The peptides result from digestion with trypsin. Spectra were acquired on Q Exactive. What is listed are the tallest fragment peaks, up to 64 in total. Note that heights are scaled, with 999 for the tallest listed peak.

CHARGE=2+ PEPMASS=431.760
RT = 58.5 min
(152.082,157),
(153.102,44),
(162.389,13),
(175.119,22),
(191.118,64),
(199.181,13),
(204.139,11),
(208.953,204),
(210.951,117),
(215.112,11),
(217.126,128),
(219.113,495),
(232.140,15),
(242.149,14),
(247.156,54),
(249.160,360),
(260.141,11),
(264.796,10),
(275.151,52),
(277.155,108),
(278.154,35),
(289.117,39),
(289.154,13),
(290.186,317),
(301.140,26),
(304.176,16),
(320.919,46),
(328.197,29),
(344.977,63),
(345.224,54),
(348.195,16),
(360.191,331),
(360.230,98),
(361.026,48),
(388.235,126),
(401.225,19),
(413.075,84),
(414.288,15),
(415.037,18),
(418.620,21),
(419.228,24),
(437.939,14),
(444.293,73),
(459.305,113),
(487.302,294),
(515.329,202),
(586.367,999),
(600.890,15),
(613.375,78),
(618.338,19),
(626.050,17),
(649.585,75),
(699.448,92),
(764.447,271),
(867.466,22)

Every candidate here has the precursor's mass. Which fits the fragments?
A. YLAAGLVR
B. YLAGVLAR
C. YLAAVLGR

Choice C, YLAAVLGR. Tally of matched b and y ions: 8 for A, 6 for B and 10 for C.

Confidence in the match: almost certain, 99%
Fragment annotation:
175.119,y1
232.140,y2
345.224,y3
444.293,y4
515.329,y5
586.367,y6
699.448,y7
277.155,b2
348.195,b3
419.228,b4
215.112,y2-NH3
328.197,y3-NH3
613.375,b6-H2O
249.160,a2
242.149,int(AAV)